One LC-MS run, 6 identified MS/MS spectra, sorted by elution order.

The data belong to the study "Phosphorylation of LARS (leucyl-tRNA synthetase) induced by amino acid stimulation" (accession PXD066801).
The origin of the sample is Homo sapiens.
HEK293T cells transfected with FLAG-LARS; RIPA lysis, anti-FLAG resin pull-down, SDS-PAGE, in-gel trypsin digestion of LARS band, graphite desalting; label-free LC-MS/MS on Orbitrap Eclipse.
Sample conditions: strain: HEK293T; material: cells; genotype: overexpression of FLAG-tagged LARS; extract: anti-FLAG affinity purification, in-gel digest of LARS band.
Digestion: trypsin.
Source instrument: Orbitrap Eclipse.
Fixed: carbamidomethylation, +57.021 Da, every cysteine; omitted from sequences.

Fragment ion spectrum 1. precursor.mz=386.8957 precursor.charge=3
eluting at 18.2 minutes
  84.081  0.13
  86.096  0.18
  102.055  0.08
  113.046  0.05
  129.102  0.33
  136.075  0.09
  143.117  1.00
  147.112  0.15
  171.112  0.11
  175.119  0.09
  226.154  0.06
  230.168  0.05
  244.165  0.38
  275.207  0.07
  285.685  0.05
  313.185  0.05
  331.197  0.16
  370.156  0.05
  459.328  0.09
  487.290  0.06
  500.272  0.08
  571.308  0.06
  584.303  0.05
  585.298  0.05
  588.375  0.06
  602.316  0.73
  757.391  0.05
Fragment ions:
147.112 → y1 +K
275.207 → y2 +K
459.328 → y4 +AL
230.168 → y4²⁺
588.375 → y5 +E
500.272 → b4
571.308 → b5 +A
129.102 → y1-H2O
285.685 → y5-H2O²⁺
370.156 → b3-NH3
84.081 → imm(K-NH3)
86.096 → imm(L/I)
102.055 → imm(E)
Leading candidate: KEELAEALKK (very strong)
PTMs: none; Residues the ladder does not order: K1-L4, A7-L8

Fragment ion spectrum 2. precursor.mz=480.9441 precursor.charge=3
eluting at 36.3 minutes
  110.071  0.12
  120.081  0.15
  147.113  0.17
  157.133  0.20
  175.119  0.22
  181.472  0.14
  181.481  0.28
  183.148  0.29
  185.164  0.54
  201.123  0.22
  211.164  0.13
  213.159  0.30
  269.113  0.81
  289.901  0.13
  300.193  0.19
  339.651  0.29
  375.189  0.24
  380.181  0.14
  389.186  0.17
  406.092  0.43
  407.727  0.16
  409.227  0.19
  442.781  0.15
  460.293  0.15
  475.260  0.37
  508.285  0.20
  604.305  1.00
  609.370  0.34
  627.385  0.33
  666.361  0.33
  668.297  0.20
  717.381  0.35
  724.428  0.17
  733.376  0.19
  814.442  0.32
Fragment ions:
175.119 → y1 +R
475.260 → y4 +AQT
604.305 → y5 +E
717.381 → y6 +I
814.442 → y7 +P
407.727 → y7²⁺
627.385 → b6
724.428 → b7 +P
120.081 → b2-H2O²⁺
609.370 → b6-H2O
Leading candidate: KQGIVTPIEAQTR (strong)
PTMs: none; Residues the ladder does not order: K1-T6, A10-T12

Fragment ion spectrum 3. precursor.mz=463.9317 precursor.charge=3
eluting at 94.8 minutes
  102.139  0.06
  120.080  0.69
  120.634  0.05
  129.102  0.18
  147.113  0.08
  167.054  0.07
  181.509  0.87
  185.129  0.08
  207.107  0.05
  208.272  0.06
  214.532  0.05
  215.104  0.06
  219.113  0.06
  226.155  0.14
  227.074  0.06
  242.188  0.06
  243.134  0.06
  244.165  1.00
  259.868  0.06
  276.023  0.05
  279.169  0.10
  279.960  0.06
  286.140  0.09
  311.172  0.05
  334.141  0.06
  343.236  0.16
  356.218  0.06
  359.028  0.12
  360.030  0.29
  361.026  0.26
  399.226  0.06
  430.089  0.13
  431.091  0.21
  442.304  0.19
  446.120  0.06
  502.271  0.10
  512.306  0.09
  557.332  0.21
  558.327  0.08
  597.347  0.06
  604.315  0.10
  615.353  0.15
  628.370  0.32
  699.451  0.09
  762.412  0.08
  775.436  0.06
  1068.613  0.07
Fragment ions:
147.113 → y1 +K
244.165 → y2 +P
343.236 → y3 +V
442.304 → y4 +V
557.332 → y5 +D
279.169 → y5²⁺
628.370 → y6 +A
775.436 → y7 +F
502.271 → b4
615.353 → b5 +L
129.102 → y1-H2O
226.155 → y2-H2O
597.347 → b5-H2O
215.104 → internal DV
219.113 → internal FA
242.188 → internal KI
243.134 → internal IE
286.140 → internal ADV
334.141 → internal FAD
356.218 → internal IEL
120.080 → imm(F)
Leading candidate: MKIELFADVVPK (very strong)
PTMs: none; Residues the ladder does not order: M1-E4

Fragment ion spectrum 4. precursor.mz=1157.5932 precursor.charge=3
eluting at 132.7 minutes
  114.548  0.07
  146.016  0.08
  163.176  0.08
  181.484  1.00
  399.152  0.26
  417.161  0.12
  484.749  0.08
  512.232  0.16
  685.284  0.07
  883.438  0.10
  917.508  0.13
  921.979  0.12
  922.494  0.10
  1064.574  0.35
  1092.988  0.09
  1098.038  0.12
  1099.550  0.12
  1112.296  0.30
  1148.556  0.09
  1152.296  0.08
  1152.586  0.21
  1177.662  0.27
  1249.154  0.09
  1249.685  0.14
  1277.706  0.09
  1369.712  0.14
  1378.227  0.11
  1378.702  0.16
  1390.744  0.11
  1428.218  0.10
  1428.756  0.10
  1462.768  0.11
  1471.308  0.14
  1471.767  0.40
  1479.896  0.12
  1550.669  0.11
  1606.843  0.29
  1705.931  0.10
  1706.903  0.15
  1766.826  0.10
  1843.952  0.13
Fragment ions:
917.508 → y8
1064.574 → y9 +F
1177.662 → y10 +I
1390.744 → y12 +NV
1606.843 → y14 +SE
1705.931 → y15 +V
921.979 → y16²⁺ +H
1249.154 → y22²⁺
1378.227 → y24²⁺ +EE
417.161 → b4
883.438 → b16²⁺
1098.038 → b20²⁺
1369.712 → y24-NH3²⁺
1462.768 → y26-NH3²⁺
399.152 → b4-H2O
512.232 → b5-H2O
Leading candidate: DDVSISVEEGKENILHVSENVIFTDVNSILR (strong)
PTMs: none; Residues the ladder does not order: D1-S4, I5-V7, G10-L15, S18-E19, T24-R31

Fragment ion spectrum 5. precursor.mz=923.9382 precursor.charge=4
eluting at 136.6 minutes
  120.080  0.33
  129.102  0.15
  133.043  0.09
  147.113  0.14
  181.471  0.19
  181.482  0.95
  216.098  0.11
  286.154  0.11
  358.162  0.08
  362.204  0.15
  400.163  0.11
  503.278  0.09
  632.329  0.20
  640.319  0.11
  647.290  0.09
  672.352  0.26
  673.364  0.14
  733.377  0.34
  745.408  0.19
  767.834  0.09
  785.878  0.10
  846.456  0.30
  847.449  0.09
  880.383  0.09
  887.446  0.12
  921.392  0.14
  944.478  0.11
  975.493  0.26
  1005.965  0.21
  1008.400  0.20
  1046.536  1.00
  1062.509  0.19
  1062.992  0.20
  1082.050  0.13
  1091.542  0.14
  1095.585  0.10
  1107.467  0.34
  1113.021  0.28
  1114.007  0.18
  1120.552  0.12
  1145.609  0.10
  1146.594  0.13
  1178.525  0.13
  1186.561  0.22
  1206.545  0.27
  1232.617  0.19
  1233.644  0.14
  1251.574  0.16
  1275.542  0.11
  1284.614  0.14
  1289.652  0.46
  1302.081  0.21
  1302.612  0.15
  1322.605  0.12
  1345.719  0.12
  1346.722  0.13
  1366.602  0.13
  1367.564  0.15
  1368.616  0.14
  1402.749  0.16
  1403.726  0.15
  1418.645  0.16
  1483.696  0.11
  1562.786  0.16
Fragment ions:
147.113 → y1 +K
503.278 → y4 +QVE
632.329 → y5 +E
745.408 → y6 +I
1120.552 → y9 +M(ox)DL
1005.965 → y16²⁺
1062.509 → y17²⁺ +I
1113.021 → y18²⁺ +T
1186.561 → y19²⁺ +F
672.352 → b6
887.446 → b8 +SQ
944.478 → b9 +G
1091.542 → b10 +F
129.102 → y1-H2O
1366.602 → y22-NH3²⁺
358.162 → internal EDL
400.163 → internal DFH
120.080 → imm(F)
Leading candidate: SKEDLVSQGFTEFTIEDFHNTFM(ox)DLIEQVEK (strong)
PTMs: oxidation on M23; Residues the ladder does not order: S1-V6, S7-Q8, T11-E12, E16-F22, M23-L25, Q28-E30

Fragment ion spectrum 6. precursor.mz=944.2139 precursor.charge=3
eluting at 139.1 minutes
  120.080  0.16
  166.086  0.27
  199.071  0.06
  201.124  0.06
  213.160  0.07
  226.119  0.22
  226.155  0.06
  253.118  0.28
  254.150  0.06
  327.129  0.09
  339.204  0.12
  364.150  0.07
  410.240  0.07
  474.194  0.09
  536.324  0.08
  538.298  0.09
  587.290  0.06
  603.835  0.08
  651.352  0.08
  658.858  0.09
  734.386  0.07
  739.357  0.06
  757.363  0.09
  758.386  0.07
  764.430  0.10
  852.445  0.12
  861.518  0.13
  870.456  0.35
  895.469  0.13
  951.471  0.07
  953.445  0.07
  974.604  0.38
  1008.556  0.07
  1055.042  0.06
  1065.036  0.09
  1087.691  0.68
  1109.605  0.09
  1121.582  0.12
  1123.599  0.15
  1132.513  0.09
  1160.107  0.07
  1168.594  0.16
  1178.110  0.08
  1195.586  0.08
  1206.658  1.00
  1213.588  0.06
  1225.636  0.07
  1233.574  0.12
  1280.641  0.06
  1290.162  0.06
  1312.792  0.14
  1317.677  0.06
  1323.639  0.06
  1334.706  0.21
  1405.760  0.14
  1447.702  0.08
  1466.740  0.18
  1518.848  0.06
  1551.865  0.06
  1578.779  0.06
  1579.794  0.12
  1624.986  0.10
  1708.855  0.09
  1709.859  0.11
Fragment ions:
536.324 → y4
651.352 → y5 +D
764.430 → y6 +I
895.469 → y7 +M
1008.556 → y8 +L
1109.605 → y9 +T
1206.658 → y10 +P
603.835 → y10²⁺
1334.706 → y11 +Q
1405.760 → y12 +A
1518.848 → y13 +L
213.160 → b2 +VL
861.518 → b8
974.604 → b9 +I
1087.691 → b10 +L
1312.792 → b12 +PQ
1624.986 → b15 +LAQ
1317.677 → y11-NH3
658.858 → y11-H2O²⁺
226.119 → internal PQ
339.204 → internal LPQ
410.240 → internal PQLA
538.298 → internal PQLAQ
120.080 → imm(F)
Leading candidate: VLLIVHDAILPQLAQPTLMIDFLTR (very strong)
PTMs: none; Residues the ladder does not order: V1-L2, L3-A8, P11-Q12, F22-R25